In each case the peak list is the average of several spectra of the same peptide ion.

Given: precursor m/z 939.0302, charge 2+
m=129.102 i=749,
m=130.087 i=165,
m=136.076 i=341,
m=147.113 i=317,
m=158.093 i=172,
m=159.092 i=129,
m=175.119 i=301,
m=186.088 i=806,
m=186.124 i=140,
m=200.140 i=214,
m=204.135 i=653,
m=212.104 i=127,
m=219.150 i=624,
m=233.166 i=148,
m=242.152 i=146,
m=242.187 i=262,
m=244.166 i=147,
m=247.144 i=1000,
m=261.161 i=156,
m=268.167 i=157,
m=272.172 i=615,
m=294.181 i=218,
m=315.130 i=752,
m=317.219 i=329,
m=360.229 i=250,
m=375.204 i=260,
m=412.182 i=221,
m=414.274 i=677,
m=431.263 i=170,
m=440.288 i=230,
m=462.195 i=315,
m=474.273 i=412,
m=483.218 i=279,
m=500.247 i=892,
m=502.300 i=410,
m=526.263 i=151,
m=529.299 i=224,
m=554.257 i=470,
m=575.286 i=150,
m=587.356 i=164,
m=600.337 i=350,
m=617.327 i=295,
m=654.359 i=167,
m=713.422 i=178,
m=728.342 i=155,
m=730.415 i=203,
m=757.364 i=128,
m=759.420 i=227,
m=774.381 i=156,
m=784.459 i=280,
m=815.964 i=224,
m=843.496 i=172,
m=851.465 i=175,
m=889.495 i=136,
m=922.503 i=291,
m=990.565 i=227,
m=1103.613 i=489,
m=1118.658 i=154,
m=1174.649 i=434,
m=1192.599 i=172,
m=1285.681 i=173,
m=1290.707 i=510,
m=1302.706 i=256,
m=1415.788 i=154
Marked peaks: 147.113 y1, 204.135 y2, 317.219 y3, 431.263 y4, 502.300 y5, 617.327 y6, 730.415 y7, 843.496 y8, 990.565 y9, 1118.658 y10, 1290.707 y12, 815.964 y15^2, 889.495 y16^2, 247.144 b2, 360.229 b3, 474.273 b4, 587.356 b5, 129.102 y1-H2O, 130.087 y1-NH3, 186.124 y2-H2O, 219.150 a2, 375.204 int FLN
Possible sequences: {"VFLNIGDKFLLDANLGK": "confident, 99%"}
Calculated mass: 1876.0458 Da | Intensity explained: 38% | Species: Escherichia coli | Order not shown by the fragments: G6-D7

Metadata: The sample originates from Escherichia coli. Tandem mass spectra were obtained by HCD.